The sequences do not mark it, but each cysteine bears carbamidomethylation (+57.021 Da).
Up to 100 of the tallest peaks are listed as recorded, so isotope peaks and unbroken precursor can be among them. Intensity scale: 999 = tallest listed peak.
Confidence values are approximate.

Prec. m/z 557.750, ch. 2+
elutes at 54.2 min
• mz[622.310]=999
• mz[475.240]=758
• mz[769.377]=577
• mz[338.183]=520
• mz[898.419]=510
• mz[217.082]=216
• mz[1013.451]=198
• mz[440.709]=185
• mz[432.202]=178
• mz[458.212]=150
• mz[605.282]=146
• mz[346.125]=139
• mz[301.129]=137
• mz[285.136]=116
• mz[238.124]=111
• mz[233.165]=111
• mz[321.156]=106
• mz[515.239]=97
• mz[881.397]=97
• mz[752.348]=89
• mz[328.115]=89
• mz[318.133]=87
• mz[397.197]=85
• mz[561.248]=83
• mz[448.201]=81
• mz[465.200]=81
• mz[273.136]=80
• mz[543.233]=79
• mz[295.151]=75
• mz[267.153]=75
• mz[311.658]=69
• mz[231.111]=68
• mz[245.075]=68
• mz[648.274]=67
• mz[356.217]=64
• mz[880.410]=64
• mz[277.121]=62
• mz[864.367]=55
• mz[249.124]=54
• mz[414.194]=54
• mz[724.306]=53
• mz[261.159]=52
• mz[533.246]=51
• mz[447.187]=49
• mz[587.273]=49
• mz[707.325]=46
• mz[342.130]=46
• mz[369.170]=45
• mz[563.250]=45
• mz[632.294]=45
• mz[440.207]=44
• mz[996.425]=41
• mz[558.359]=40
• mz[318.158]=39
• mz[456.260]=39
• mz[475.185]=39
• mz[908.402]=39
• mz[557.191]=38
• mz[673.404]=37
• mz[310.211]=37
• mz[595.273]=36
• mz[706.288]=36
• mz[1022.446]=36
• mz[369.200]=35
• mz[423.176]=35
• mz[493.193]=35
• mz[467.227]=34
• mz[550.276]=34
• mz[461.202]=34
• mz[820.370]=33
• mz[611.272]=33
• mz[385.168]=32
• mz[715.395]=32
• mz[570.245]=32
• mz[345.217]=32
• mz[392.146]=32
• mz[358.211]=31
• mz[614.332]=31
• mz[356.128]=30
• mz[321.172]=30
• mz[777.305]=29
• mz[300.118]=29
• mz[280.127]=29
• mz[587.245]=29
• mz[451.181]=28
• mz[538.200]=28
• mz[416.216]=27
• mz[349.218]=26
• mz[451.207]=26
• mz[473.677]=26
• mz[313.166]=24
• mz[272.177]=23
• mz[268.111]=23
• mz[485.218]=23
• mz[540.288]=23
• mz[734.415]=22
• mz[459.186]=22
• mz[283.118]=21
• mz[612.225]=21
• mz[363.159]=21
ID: TDEFFHYR (very strong)
Formula: C52H67N13O15
Share of listed intensity explained: 68%
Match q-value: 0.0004
Protein's organism: Arabidopsis thaliana
Observed mass: 1113.485 Da
Fragment ions: b2 at 217.082; int. DE at 245.075; int. EF-CO at 249.124; int. HY-CO at 273.136; int. EF at 277.121; int. FH at 285.136; int. HY at 301.129; y4++ at 311.658; a3 at 318.133; y2-NH3 at 321.156; b3-H2O at 328.115; y2 at 338.183; b3 at 346.125; int. DEF at 392.146; int. FFH at 432.202; y6-H2O++ at 440.709; int. FHY at 448.201; y3-NH3 at 458.212; a4 at 465.200; b4-H2O at 475.185; y3 at 475.240; b4 at 493.193; int. EFFH at 561.248; y4-NH3 at 605.282; y4 at 622.310; y5-NH3 at 752.348; y5 at 769.377; y6-H2O at 880.410; y6-NH3 at 881.397; y6 at 898.419; y7-NH3 at 996.425; y7 at 1013.451

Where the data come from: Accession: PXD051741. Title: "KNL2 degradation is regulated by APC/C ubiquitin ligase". The origin of the sample is Arabidopsis thaliana. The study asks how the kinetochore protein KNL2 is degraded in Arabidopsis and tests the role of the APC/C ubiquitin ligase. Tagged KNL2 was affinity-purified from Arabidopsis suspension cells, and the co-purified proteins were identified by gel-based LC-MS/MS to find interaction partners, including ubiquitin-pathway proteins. Sample details: extract: IgG bead affinity purification, in-gel tryptic digest. Protease for the digest: trypsin. Mass spectrometer used: maXis.